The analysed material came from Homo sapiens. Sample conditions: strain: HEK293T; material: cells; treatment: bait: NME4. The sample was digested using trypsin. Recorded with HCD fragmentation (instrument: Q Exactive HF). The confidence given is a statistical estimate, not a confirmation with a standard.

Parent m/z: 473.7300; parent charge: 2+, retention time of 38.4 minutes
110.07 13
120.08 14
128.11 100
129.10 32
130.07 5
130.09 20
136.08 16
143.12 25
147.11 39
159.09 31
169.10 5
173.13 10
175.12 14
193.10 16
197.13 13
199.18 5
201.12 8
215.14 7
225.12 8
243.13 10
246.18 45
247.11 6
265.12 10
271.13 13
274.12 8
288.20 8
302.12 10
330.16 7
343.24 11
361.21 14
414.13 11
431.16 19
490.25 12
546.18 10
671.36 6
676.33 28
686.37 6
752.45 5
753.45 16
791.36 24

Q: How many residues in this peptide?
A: 7 residues in total.

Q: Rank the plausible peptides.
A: [+42.0106]-LDWEDVK
Conf.: 0.85
Not ruled out: none

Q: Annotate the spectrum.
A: 128.11 -> a1 | 129.10 -> y1-H2O | 130.09 -> y1-NH3 | 147.11 -> y1 | 159.09 -> immonium W | 243.13 -> a2 | 246.18 -> y2 | 271.13 -> b2 | 274.12 -> int. DW-CO | 302.12 -> int. DW | 330.16 -> y5-NH3 2+ | 361.21 -> y3 | 431.16 -> int. DWE | 490.25 -> y4 | 546.18 -> int. DWED | 676.33 -> y5 | 791.36 -> y6

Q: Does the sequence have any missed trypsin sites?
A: None present.

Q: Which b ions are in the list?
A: b2.

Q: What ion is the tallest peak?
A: At m/z 128.11: a1, corresponding to the first residue (L), charge 1+, minus CO.

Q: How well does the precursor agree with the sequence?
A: With a calculated m/z of 473.7295, the error comes to +1.1 ppm.